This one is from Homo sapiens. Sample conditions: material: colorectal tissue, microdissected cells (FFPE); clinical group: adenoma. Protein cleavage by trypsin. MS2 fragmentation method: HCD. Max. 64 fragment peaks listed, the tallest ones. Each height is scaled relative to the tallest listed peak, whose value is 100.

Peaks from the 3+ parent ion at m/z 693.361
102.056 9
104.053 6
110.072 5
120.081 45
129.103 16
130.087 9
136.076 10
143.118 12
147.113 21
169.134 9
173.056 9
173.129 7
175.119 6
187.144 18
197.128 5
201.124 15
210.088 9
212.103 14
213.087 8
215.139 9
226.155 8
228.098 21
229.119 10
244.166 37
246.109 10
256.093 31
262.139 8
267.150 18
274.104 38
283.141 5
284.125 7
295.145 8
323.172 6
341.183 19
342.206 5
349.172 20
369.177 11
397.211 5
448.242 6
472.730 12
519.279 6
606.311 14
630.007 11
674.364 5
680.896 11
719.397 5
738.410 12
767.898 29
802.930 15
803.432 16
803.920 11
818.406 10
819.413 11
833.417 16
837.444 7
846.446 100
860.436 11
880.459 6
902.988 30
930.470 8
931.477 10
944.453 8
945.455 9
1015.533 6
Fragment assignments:
147.11	y1 +K
262.14	y2 +D
349.17	y3 +S
448.24	y4 +V
519.28	y5 +A
606.31	y6 +S
719.40	y7 +I
680.90	y13++
738.41	y14++ +D
802.93	y15++ +E
846.45	y16++ +S
902.99	y17++ +I
173.06	b2 +DG
274.10	b3 +T
129.10	y1-H2O
130.09	y1-NH3
295.15	y6-NH3++
837.44	y16-H2O++
256.09	b3-H2O
369.18	b4-H2O
246.11	a3
173.13	int IS-CO
187.14	int TI-CO
197.13	int TI-H2O
201.12	int IS
215.14	int TI
102.06	imm E
803.43	y15++ isotope
Best hit: DGTISEDTIRASLISAVSDK
Reliability: 0.99
Other candidates: nothing close
PTMs: none | Matched intensity: 52% | Backbone bonds with an ion: 13 of 19 | Taxon: Homo sapiens | Precursor neutral mass: 2077.061 Da